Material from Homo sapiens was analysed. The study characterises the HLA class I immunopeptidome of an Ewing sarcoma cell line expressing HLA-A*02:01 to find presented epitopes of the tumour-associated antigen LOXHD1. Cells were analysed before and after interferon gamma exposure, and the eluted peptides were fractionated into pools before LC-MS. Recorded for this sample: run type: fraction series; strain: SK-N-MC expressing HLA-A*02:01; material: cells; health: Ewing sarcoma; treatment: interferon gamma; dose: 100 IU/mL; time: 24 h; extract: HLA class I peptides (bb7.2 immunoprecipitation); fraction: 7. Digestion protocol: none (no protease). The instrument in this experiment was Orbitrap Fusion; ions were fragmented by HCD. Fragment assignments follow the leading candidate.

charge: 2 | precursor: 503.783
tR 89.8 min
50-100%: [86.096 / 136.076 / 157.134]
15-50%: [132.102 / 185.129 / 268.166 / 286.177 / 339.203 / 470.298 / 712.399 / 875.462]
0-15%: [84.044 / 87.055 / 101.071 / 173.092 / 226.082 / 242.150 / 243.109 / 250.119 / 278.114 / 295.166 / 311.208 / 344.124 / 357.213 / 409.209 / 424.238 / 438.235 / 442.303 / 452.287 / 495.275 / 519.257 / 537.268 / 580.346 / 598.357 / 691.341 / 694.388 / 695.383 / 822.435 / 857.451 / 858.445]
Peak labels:
132.102 → y1
295.166 → y2
409.209 → y3
537.268 → y4
822.435 → y7
185.129 → b2
286.177 → b3
357.213 → b4
470.298 → b5
598.357 → b6
712.399 → b7
875.462 → b8
519.257 → y4-H2O
268.166 → b3-H2O
339.203 → b4-H2O
452.287 → b5-H2O
580.346 → b6-H2O
694.388 → b7-H2O
857.451 → b8-H2O
157.134 → a2
442.303 → a5
173.092 → int TA
242.150 → int LQ
243.109 → int QN
250.119 → int NY-CO
278.114 → int NY
84.044 → imm(Q-NH3)
86.096 → imm(L/I)
87.055 → imm(N)
101.071 → imm(Q)
136.076 → imm(Y)
Candidate sequences:
* ALTALQNYL, high, 99%
Modified residues: none; Theoretical neutral mass: 1005.5495 Da; Explained intensity: 91%; Cleavages seen: 7 of 8; Taxon: Homo sapiens; Precursor neutral mass: 1005.551 Da